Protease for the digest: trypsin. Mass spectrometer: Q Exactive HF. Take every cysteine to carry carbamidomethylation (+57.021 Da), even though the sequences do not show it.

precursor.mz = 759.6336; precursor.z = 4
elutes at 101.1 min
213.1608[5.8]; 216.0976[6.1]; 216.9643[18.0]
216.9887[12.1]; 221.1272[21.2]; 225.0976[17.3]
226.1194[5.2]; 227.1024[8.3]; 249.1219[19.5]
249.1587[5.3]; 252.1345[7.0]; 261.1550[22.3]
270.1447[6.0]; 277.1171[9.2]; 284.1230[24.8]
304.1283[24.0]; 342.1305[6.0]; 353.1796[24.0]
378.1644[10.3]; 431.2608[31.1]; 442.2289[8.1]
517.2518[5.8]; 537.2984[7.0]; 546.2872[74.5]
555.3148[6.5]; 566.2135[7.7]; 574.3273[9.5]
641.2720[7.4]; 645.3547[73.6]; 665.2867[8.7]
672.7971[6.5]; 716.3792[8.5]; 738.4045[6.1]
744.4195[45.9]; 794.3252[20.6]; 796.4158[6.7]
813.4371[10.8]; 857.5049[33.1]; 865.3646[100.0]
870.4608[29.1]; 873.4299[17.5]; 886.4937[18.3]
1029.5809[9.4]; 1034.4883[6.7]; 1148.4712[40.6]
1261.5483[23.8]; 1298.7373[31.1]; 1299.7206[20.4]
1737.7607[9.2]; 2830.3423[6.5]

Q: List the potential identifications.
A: SHPDEVEAPEGITFEVPTATAIVVN(deam)GINK
Probability: 99%

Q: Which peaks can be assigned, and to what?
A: 213.16 -> int IV; 221.13 -> int TF-CO; 225.10 -> b2; 227.10 -> int PE; 249.12 -> int TF; 252.13 -> int PTA-H2O; 261.16 -> y2; 270.14 -> int PTA; 277.12 -> int FE; 284.12 -> int PEG; 342.13 -> int PDE; 378.16 -> int TFE; 431.26 -> y4; 442.23 -> int PTATA; 546.29 -> y5; 555.31 -> int PTATAI; 566.21 -> b5; 641.27 -> int PDEVEA; 645.35 -> y6; 665.29 -> b6; 672.80 -> b13-H2O²⁺; 744.42 -> y7; 794.33 -> b7; 857.50 -> y8; 865.36 -> b8; 1029.58 -> y10; 1148.47 -> b11; 1261.55 -> b12; 1298.74 -> y13

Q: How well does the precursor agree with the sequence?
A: Error -2.7 ppm vs. calculated m/z 759.6357.